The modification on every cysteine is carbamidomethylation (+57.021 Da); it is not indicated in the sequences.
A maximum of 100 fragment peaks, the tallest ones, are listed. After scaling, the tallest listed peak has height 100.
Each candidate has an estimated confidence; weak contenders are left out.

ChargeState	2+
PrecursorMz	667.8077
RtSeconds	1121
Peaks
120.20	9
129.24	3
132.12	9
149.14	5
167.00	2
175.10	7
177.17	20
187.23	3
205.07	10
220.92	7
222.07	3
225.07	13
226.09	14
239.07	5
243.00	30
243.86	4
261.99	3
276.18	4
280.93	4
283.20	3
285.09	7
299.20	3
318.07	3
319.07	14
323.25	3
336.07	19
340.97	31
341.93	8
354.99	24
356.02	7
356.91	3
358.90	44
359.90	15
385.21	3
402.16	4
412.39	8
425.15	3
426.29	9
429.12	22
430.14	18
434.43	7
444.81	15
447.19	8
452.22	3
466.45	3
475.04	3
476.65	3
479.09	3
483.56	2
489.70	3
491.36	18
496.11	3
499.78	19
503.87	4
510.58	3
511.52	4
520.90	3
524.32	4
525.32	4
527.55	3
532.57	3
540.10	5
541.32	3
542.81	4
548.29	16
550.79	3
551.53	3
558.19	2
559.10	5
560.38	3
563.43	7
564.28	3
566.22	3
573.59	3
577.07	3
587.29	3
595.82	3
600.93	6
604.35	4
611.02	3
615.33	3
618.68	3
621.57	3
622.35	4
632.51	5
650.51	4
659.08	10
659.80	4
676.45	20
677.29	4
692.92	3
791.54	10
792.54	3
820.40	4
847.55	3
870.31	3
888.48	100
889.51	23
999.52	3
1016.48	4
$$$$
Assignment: GFNQPDGQGGTTR (99%)
Molecular formula: C54H83N19O21 | Precursor mass error: -0.2 ppm | Explained intensity: 41% | Bond coverage: 9 of 12 | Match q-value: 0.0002 | Neutral mass: 1333.601 Da | Stretches of unproven order: G1-F2, G7-Q8, G10-T11
Peaks accounted for: 120.20: F immonium | 175.10: y1 | 177.17: a2 | 187.23: b2-H2O | 205.07: b2 | 276.18: y2 | 319.07: b3 | 429.12: b4-H2O | 434.43: y4 | 444.81: y9²⁺ | 447.19: b4 | 491.36: y5 | 499.78: y10-H2O²⁺ | 659.08: parent-H2O²⁺ | 676.45: y7 | 677.29: y7+i | 791.54: y8 | 792.54: y8+i | 888.48: y9 | 889.51: y9+i | 999.52: y10-NH3 | 1016.48: y10

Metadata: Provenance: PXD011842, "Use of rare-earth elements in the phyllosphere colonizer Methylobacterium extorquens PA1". Organism of origin: Methylorubrum extorquens PA1. Conditions of this sample: strain: PA1; material: bacterial cells. The proteins had been digested by trypsin. Instrument = Orbitrap Fusion; fragmentation = HCD. MS2 resolution: low (0.5 m/z tolerance).